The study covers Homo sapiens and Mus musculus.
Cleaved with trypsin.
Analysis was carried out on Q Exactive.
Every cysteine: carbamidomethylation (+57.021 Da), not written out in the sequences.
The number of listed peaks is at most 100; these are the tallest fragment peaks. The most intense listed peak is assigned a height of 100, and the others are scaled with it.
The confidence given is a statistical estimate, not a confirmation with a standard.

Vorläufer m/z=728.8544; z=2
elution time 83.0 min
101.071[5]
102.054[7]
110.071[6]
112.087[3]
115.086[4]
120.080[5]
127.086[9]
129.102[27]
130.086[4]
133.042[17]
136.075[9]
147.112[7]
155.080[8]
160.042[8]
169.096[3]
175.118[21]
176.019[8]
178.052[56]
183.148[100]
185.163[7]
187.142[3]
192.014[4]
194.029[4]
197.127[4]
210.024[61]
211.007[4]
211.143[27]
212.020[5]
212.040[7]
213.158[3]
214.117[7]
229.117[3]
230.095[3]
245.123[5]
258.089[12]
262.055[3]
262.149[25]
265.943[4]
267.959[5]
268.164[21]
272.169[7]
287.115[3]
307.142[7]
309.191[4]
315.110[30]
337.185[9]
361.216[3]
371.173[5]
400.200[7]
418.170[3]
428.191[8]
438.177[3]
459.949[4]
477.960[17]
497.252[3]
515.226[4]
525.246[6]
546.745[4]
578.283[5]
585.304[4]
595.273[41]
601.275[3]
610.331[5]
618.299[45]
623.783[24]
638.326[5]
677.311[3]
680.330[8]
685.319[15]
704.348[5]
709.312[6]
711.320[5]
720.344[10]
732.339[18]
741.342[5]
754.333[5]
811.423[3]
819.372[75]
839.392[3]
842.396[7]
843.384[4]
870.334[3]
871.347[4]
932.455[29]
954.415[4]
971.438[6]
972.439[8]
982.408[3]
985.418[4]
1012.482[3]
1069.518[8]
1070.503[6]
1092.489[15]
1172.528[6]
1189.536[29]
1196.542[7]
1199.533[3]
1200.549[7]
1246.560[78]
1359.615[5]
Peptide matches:
* PIGPCISNPCVSR [99%]
Elemental formula: C60H101N19O19S2
Calculated mass: 1455.6963 Da
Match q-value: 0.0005
Observed mass: 1455.694 Da
Order not fixed by the main ion series: P9-C10
Ions assigned:
- immonium R-NH3, 112.087
- int. GP-CO, 127.086
- immonium C(cam), 133.042
- int. GP, 155.080
- y1, 175.118
- a2, 183.148
- b2, 211.143
- int. PC-CO, 230.095
- y2-NH3, 245.123
- int. PC, 258.089
- y2, 262.149
- b3, 268.164
- int. GPC, 315.110
- y3, 361.216
- int. PCI, 371.173
- int. IGPC, 428.191
- a5, 497.252
- b5, 525.246
- y9++, 546.745
- y10++, 595.273
- y5-NH3, 601.275
- a6, 610.331
- y5, 618.299
- y11++, 623.783
- b6, 638.326
- y12++, 680.330
- parent-NH3++, 720.344
- y6, 732.339
- y7, 819.372
- y8, 932.455
- y9, 1092.489
- y10, 1189.536
- y11, 1246.560